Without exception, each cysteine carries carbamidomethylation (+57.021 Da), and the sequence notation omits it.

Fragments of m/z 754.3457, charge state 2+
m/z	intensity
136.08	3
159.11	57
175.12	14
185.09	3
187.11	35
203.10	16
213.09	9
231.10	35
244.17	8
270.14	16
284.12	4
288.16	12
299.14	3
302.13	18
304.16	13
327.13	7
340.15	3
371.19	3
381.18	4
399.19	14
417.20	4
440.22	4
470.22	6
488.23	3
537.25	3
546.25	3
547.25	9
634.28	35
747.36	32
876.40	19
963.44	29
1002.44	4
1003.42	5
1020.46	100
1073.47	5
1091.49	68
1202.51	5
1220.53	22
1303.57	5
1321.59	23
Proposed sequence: SVTEAGSELSNEER
P(correct): 0.99
Molecular formula: C59H98N18O28 | Calculated monoisotopic mass: 1506.6798 Da | Share of listed intensity explained: 93% | Bond coverage: 11 of 13 | Taxon: Danio rerio
Matched peaks:
136.08	3	?
159.11	57	a_2
175.12	14	y_1
185.09	3	?
187.11	35	b_2
203.10	16	int(TE-CO)
213.09	9	int(TE-H2O)
231.10	35	int(TE)
244.17	8	?
270.14	16	b_3-H2O
284.12	4	int(TEA-H2O)
288.16	12	b_3
299.14	3	?
302.13	18	int(TEA)
304.16	13	y_2
327.13	7	?
340.15	3	?
371.19	3	?
381.18	4	?
399.19	14	b_4-H2O
417.20	4	b_4
440.22	4	?
470.22	6	b_5-H2O
488.23	3	b_5
537.25	3	y_10-H2O++
546.25	3	y_10++
547.25	9	y_4
634.28	35	y_5
747.36	32	y_6
876.40	19	y_7
963.44	29	y_8
1002.44	4	y_9-H2O
1003.42	5	y_9-NH3
1020.46	100	y_9
1073.47	5	?
1091.49	68	y_10
1202.51	5	?
1220.53	22	y_11
1303.57	5	y_12-H2O
1321.59	23	y_12

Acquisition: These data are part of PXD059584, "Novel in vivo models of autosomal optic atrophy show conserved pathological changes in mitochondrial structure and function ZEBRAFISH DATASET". Source species: Danio rerio. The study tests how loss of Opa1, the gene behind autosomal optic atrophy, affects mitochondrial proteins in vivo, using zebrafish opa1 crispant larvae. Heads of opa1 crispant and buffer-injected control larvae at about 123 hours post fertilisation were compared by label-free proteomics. Recorded for this sample: material: larval heads. Enzyme used for proteolysis: trypsin. Analysis was carried out on Q Exactive. Processing: isotope clusters collapsed and converted to charge 1; other peaks left as measured.